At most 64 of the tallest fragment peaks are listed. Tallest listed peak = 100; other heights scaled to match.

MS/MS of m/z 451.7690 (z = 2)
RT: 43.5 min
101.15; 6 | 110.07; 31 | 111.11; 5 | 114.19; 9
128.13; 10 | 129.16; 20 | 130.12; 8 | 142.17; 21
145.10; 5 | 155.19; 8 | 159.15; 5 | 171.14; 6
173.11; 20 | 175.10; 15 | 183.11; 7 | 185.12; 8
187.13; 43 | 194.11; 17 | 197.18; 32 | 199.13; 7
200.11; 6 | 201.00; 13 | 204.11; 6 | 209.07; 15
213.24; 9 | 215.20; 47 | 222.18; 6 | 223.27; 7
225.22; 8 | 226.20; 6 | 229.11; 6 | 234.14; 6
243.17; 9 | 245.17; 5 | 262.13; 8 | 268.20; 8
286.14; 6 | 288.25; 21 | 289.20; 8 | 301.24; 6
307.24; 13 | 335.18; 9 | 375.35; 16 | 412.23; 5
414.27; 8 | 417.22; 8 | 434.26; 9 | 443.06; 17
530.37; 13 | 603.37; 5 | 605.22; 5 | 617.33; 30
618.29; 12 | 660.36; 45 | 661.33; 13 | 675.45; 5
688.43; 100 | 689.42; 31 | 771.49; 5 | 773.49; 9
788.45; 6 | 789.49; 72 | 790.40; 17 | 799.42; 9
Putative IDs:
- ITASLEIR (99%)
Mods: none
Molecular formula: C39H71N11O13
Cleavages seen: 7 of 7
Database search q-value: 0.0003
Assignments:
688.43	y6
789.49	y7
215.20	b2
187.13	a2
197.18	b2-18
689.42	y6 13C
617.33	y5
288.25	y2
443.06	parent-18(2+)
790.40	y7 13C
175.10	y1
530.37	y4
618.29	y5 13C
268.20	b3-18
417.22	y3
286.14	b3
771.49	y7-18

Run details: Organisms in this study: Homo sapiens and Mus musculus. The sample: extract: in-gel tryptic digest. The enzyme used for digestion was trypsin. MS/MS on Orbitrap Fusion Lumos, fragmentation by HCD. The fragment scans are low resolution (about ±0.5 m/z).